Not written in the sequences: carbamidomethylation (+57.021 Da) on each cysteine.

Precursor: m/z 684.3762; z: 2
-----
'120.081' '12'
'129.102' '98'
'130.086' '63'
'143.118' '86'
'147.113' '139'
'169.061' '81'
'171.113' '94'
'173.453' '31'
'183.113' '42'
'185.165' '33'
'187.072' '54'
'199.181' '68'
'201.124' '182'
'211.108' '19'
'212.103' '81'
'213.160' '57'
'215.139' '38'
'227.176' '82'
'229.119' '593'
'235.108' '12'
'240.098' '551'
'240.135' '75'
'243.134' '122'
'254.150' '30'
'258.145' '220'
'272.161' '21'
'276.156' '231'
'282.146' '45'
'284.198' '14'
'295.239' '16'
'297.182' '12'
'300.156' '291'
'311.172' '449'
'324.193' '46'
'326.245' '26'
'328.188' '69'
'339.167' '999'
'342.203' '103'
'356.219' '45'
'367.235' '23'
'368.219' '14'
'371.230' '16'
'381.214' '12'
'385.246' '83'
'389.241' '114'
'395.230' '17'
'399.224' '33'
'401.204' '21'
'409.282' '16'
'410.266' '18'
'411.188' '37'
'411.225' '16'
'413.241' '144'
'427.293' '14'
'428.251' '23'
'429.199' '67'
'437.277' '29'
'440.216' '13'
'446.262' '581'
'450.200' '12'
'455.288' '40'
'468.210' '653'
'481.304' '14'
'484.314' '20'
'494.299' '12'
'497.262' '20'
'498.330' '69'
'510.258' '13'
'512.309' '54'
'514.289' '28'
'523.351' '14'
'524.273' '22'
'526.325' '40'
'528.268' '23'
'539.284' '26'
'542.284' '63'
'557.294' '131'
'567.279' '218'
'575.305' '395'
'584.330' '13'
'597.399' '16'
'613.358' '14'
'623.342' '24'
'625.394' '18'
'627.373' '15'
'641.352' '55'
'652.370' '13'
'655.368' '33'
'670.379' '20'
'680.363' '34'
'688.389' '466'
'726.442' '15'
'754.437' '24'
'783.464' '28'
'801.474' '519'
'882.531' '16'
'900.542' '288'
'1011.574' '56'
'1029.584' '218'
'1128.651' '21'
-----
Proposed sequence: AN(-nh3)AVEVLLEGLEK
Match confidence: favoured, 70%
Lower-ranked matches: n/a
Fragment matches: y1-H2O at 129.102, y1-NH3 at 130.086, int. AV-CO at 143.118, y1 at 147.113, b2 at 169.061, int. AV at 171.113, int. VL-CO at 185.165, int. EG at 187.072, int. LL-CO at 199.181, int. VE-CO at 201.124, int. VE-H2O at 211.108, a3 at 212.103, int. VL at 213.160, int. LE-CO at 215.139, int. LL at 227.176, int. VE at 229.119, b3 at 240.098, int. LE at 243.134, y2-H2O at 258.145, y2 at 276.156, int. AVE-H2O at 282.146, int. AVE at 300.156, a4 at 311.172, int. EVL-H2O at 324.193, int. VLL at 326.245, int. VEV at 328.188, b4 at 339.167, int. EVL at 342.203, int. LLE at 356.219, y3-H2O at 371.230, y3 at 389.241, int. AVEV at 399.224, int. LLEG at 413.241, y4-H2O at 428.251, int. EGLE at 429.199, a5 at 440.216, y4 at 446.262, b5-H2O at 450.200, int. EVLL at 455.288, b5 at 468.210, a6 at 539.284, y5-H2O at 557.294, b6 at 567.279, y5 at 575.305, a7 at 652.370, y6-H2O at 670.379, b7 at 680.363, y6 at 688.389, y7-H2O at 783.464, y7 at 801.474, y8-H2O at 882.531, y8 at 900.542, y9-H2O at 1011.574, y9 at 1029.584, y10 at 1128.651

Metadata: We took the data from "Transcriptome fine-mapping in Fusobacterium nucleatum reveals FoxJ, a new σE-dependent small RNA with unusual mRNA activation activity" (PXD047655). This one is from Fusobacterium nucleatum subsp. nucleatum ATCC 23726. Sample conditions: strain: ATCC 23726; material: cells; genome: NZ_CP028109.1. Proteins were proteolysed with trypsin. Recorded with HCD fragmentation (instrument: Orbitrap Fusion).